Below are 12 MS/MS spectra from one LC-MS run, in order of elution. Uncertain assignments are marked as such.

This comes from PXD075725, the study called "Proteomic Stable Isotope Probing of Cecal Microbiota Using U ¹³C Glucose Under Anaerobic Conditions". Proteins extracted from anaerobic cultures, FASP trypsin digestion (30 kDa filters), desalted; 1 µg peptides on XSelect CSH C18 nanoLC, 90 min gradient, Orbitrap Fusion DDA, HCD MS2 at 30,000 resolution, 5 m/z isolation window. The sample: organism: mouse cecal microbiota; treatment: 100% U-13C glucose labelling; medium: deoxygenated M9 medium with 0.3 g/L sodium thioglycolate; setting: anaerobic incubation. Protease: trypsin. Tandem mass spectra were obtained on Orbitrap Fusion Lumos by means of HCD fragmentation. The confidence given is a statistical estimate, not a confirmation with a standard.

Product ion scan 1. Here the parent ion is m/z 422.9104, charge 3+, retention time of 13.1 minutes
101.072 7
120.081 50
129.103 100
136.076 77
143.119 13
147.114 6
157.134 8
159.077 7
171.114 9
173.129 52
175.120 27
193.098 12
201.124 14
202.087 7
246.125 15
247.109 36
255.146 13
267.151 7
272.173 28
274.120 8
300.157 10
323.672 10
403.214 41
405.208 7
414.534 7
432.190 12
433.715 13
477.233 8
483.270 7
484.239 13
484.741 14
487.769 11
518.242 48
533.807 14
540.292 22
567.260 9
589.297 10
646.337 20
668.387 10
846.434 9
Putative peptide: TVAVEVKGPGPGR - 0.90
Marked peaks: {"173.13": "a2", "175.12": "y1", "201.12": "b2", "483.27": "y5", "533.81": "y11^2", "540.29": "y6", "668.39": "y7"}

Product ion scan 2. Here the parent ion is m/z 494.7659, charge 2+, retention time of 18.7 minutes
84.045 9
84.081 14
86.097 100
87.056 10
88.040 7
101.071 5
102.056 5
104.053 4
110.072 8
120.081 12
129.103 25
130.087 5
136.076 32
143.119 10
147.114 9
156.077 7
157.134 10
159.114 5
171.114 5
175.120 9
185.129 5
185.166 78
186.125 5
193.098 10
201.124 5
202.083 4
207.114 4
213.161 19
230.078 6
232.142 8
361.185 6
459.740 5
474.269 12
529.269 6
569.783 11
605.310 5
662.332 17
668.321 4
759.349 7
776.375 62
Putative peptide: VINGMIEGR - 0.99
Marked peaks: {"84.05": "immonium E-H2O", "86.10": "immonium L/I", "87.06": "immonium N", "102.06": "immonium E", "104.05": "immonium M", "175.12": "y1", "185.17": "a2", "213.16": "b2", "232.14": "y2", "361.19": "y3", "474.27": "y4", "605.31": "y5", "662.33": "y6", "759.35": "y7-NH3", "776.38": "y7"}

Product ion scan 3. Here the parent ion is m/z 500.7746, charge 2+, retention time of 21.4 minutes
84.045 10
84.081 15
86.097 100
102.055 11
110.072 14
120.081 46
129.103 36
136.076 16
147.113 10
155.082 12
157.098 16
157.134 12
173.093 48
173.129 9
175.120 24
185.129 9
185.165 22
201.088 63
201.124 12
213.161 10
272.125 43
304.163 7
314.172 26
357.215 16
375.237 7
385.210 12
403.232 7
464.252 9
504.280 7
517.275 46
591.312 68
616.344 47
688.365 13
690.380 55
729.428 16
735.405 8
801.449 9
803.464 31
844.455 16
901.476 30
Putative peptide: VGDLVNVER - 0.99
Marked peaks: {"84.05": "immonium E-H2O", "86.10": "immonium L/I", "102.06": "immonium E", "129.10": "a2", "157.10": "b2", "175.12": "y1", "185.17": "int(LV-CO)", "213.16": "int(LV)", "272.13": "b3", "304.16": "y2", "357.22": "a4", "385.21": "b4", "403.23": "y3", "517.28": "y4", "616.34": "y5", "729.43": "y6", "844.46": "y7", "901.48": "y8"}

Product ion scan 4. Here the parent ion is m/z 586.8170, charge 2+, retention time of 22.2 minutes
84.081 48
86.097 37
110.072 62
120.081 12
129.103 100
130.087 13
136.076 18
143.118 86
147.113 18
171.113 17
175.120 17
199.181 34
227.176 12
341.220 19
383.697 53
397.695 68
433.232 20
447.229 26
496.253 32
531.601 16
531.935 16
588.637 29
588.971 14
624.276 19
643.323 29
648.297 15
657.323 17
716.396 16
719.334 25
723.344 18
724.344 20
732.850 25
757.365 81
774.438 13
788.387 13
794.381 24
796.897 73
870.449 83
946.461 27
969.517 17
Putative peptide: IINLATEQDR - 0.90
Marked peaks: {"86.10": "immonium L/I", "175.12": "y1", "199.18": "a2", "227.18": "b2", "341.22": "b3", "648.30": "y5", "719.33": "y6", "946.46": "y8"}

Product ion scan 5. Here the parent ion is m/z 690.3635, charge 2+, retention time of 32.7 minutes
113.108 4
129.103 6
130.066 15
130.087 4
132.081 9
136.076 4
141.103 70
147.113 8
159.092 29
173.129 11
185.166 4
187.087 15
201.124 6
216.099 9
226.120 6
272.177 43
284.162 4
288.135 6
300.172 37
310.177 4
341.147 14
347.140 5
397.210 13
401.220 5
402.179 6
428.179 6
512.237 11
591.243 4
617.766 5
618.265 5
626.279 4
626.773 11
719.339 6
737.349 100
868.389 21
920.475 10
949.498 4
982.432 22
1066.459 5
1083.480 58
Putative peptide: SIVMSVNAGSSSLK - 0.60
Marked peaks: {"129.10": "y1-H2O", "130.09": "y1-NH3", "147.11": "y1", "173.13": "a2", "201.12": "b2", "949.50": "y10"}

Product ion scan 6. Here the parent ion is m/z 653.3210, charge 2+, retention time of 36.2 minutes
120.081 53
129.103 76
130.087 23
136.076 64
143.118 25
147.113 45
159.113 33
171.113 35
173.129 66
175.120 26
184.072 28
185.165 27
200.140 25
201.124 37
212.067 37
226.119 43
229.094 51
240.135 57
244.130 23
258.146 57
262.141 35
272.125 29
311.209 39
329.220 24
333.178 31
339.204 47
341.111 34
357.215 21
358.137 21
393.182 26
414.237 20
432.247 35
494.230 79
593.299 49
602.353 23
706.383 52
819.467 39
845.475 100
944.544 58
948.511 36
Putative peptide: NNEELLVTMDK - 0.99
Marked peaks: {"129.10": "y1-H2O", "130.09": "y1-NH3", "147.11": "y1", "212.07": "b2-NH3", "229.09": "b2", "244.13": "y2-H2O", "262.14": "y2", "341.11": "b3-NH3", "358.14": "b3", "393.18": "y3", "494.23": "y4", "593.30": "y5", "706.38": "y6", "819.47": "y7", "948.51": "y8"}

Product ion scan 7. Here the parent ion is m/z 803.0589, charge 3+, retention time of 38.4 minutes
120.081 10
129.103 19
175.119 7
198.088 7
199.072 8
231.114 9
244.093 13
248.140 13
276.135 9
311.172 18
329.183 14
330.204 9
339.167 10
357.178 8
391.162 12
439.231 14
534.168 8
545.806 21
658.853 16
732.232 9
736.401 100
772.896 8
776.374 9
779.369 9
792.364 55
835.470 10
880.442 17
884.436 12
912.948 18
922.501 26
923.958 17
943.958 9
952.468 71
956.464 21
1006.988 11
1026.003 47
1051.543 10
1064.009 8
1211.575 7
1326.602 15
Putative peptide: EGGLFGSSQNNPEPPEREPLPR - 0.90
Marked peaks: {"120.08": "immonium F", "175.12": "y1", "244.09": "b3", "329.18": "a4", "339.17": "b4-H2O", "357.18": "b4", "545.81": "y9^2", "658.85": "y11^2", "772.90": "y13^2", "880.44": "y15^2", "923.96": "y16^2", "943.96": "y17-NH3^2", "952.47": "y17^2", "1026.00": "y18^2"}

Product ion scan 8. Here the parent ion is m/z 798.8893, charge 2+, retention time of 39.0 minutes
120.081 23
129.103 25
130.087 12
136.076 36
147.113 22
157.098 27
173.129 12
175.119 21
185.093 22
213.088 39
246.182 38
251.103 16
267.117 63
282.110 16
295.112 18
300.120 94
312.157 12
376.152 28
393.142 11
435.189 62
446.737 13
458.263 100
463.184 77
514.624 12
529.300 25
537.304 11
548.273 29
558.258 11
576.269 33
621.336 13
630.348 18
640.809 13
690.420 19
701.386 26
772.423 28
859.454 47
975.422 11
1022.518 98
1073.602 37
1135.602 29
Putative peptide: MYNDPATNPVLYAK - 0.90
Marked peaks: {"129.10": "y1-H2O", "130.09": "y1-NH3", "136.08": "immonium Y", "147.11": "y1", "267.12": "a2", "295.11": "b2", "537.30": "y10^2", "690.42": "y6", "1073.60": "y10"}

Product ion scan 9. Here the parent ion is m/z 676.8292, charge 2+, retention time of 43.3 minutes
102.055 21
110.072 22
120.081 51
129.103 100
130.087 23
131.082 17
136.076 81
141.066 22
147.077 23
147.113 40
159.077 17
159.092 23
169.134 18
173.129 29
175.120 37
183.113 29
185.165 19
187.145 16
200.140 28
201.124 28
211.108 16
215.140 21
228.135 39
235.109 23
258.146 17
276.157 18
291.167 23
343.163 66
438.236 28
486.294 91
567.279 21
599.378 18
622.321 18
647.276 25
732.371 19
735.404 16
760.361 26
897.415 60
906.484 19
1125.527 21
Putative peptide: LNDLGC[Carbamidomethyl]IEFSGK - 0.99
Marked peaks: {"102.06": "immonium E", "120.08": "immonium F", "129.10": "y1-H2O", "130.09": "y1-NH3", "147.11": "y1", "200.14": "a2", "211.11": "b2-NH3", "228.14": "b2", "291.17": "y3", "343.16": "b3", "438.24": "y4", "567.28": "y5", "897.42": "y8", "1125.53": "y10"}

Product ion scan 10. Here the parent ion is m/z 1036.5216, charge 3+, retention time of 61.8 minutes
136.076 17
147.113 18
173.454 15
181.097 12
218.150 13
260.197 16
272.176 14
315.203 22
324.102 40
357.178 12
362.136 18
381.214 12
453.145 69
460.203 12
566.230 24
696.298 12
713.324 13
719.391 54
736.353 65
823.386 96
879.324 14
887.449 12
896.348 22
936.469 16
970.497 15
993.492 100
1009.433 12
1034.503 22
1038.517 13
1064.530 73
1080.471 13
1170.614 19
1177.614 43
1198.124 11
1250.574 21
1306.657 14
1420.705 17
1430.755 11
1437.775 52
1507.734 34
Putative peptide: GGNNGEALGFQGGNVANIPGITVSNGHVTDIK - 0.60
Marked peaks: {"147.11": "y1", "260.20": "y2", "696.30": "b8-NH3", "713.32": "b8", "719.39": "y14^2", "970.50": "y9", "1170.61": "y11", "1198.12": "y24^2", "1437.78": "y14"}

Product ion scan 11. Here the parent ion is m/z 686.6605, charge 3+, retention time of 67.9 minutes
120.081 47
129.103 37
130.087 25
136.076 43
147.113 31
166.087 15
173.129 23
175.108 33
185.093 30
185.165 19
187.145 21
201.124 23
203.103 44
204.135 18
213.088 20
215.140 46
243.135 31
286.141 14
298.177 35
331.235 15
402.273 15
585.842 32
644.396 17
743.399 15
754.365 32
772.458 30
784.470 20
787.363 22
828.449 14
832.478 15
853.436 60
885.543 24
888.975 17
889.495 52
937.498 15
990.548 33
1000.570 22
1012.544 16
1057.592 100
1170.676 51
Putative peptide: IEELGLTGMDWYMDTRK - 0.60
Marked peaks: {"129.10": "y1-H2O", "130.09": "y1-NH3", "136.08": "immonium Y", "147.11": "y1", "215.14": "a2", "243.14": "b2", "787.36": "y13^2"}

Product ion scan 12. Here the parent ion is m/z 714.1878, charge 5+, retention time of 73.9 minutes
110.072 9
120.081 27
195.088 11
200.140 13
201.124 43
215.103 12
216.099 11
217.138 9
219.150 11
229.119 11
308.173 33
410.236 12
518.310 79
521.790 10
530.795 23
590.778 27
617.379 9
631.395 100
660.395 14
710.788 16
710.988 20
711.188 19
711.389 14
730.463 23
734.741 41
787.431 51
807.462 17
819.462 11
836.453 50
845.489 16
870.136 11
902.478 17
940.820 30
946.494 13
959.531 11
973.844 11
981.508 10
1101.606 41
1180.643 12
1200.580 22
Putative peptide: HGIPLIVDNTFGTPYLIRPIEHGADVVVHSATK - 0.90
Marked peaks: {"110.07": "immonium H", "120.08": "immonium F", "195.09": "b2", "215.10": "int(VD)", "216.10": "int(NT)", "308.17": "b3", "518.31": "b5", "521.79": "b10-H2O^2", "530.80": "b10^2", "631.40": "b6", "710.79": "precursor-NH3^5", "710.99": "precursor-NH3^5 iso1", "711.19": "precursor-NH3^5 iso2", "711.39": "precursor-NH3^5 iso3", "730.46": "b7", "734.74": "y20^3", "787.43": "y22^3", "836.45": "y23^3", "845.49": "b8", "870.14": "y24^3", "946.49": "y26^3", "959.53": "b9", "1101.61": "y20^2", "1180.64": "y22^2"}